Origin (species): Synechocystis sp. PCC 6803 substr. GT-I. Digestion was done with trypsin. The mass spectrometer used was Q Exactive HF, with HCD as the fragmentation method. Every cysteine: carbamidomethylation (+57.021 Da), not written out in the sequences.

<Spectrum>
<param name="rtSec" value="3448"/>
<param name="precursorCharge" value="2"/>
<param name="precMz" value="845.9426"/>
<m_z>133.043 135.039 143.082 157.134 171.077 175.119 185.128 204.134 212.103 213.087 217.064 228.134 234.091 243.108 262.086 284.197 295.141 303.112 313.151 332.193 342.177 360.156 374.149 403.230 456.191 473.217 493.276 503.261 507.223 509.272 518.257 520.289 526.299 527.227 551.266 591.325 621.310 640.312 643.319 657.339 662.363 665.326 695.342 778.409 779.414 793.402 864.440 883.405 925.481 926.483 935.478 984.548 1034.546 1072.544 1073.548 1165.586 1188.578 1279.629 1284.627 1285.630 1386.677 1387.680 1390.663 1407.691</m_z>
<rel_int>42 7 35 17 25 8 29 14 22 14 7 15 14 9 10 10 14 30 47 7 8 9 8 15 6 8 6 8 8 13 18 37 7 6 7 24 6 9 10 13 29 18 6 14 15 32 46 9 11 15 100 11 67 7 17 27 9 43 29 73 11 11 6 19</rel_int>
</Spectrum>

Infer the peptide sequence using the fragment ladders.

Precursor at m/z 845.9426 and 2+, hence neutral mass 1689.871 Da.

From the C-terminus, the y series, with water plus one proton (19.018) as its origin:
y1 175.119: +156.101 = R
y(n) 520.289: +345.170 = a stretch of undetermined residues
y(n) 591.325: +71.036 = A
y(n) 662.363: +71.038 = A
y(n) 793.402: +131.039 = M
y(n) 864.440: +71.038 = A
y(n) 935.478: +71.038 = A
y(n) 1034.546: +99.068 = V
y(n) 1165.586: +131.040 = M
y(n) 1279.629: +114.043 = N
y(n) 1407.691: +128.062 = Q
What is left from the last y ion to MH+: 283.19 = a stretch of undetermined residues

We read the b series from the N-terminus, starting from a proton (1.007):
b2 185.128: +184.121 = maybe A + L/I; order not shown
b3 284.197: +99.069 = V
b5 526.299: +242.102 = maybe N + Q; order not shown
b6 657.339: +131.040 = M

Putting the steps together: (184.121 Da)VQNMVAAMAA(345.170 Da)R. This is not a full sequence.

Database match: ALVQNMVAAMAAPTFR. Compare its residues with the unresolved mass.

AL weighs 184.121, for the gap of 184.121.
PTF weighs 345.169, for the gap of 345.170.
Total: 1689.869 Da calculated, 1689.871 Da from the precursor.

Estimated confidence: almost certain
Ion assignments: 935.48 [y9], 1034.55 [y10], 864.44 [y8], 1279.63 [y12], 520.29 [y4], 793.40 [y7], 185.13 [b2], 662.36 [y6], 1165.59 [y11], 591.33 [y5], 1407.69 [y13], 157.13 [a2], 228.13 [int(VQ)], 509.27 [b5-NH3], 657.34 [b6], 284.20 [b3], 640.31 [y12 2+], 243.11 [int(QN)], 374.15 [int(QNM)], 473.22 [int(VQNM)], 175.12 [y1], 342.18 [int(VQN)], 503.26 [y4-NH3], 526.30 [b5], 695.34 [y13-H2O 2+], 1390.66 [y13-NH3]
Probably co-isolated: AACTPDFFLFDAQGK [z=2] - 143.08 [b2], 204.13 [y2], 303.11 [b3], 332.19 [y3], 403.23 [y4], 518.26 [y5], 665.33 [y6], 778.41 [y7], 925.48 [y8], 1072.54 [y9], 1284.63 [y11]